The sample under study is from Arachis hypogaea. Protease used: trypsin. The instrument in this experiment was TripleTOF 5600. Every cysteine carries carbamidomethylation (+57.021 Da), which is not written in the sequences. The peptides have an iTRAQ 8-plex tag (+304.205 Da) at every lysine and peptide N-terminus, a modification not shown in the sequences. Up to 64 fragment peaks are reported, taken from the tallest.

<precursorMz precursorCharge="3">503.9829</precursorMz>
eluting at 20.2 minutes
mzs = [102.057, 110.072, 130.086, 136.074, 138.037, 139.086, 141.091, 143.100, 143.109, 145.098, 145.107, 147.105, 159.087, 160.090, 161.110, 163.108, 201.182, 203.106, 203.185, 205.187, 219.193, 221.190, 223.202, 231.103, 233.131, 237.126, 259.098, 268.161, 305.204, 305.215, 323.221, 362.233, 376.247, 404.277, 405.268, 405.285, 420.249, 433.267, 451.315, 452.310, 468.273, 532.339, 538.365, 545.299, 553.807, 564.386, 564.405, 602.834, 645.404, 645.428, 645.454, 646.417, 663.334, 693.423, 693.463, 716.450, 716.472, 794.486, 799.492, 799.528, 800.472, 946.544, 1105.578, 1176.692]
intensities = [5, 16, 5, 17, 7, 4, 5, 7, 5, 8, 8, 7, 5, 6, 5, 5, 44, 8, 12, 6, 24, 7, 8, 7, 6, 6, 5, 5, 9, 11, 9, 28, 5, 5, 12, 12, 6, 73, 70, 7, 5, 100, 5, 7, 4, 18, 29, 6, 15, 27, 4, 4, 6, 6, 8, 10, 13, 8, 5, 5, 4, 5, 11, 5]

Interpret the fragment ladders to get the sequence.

Precursor neutral mass is 1508.927 Da (m/z 503.9829, charge state 3+).

Beginning at water plus a proton (19.018), read the y ions from the C-terminus:
y1 451.315: +432.297 = K(+304.21)
y2 564.405: +113.090 = L/I
y4 794.486: +230.081 = a gap that may be E + T (this step gives no order)
Subtracting the last y ion from MH+: 715.45 = unidentified residues

Series: b; read from: N-terminus; start: a proton (1.007):
b1 362.233: +361.226 = G with the terminal +304.21
b2 433.267: +71.034 = A
b3 532.339: +99.072 = V
b4 645.428: +113.089 = L/I
b5 716.472: +71.044 = A
b7 946.544: +230.072 = a gap that may be D + D, or E + T (this step gives no order)
Step from the last b ion to MH+ less water: 545.38 = a gap that may be K(+304.21) + L/I (this step gives no order)

That gives GAVLA(230.072 Da)LK; these steps do not settle the rest. Read L as L or I.

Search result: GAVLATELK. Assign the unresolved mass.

230.072: TE, 230.090 by calculation
Whole peptide: calculated 1508.939 Da, measured 1508.927.

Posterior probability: 0.99
Annotated peaks: 532.339 -> b3, 433.267 -> b2, 451.315 -> y1, 564.405 -> y2, 362.233 -> b1, 645.428 -> b4, 716.472 -> b5, 794.486 -> y4, 799.492 -> b6-H2O, 946.544 -> b7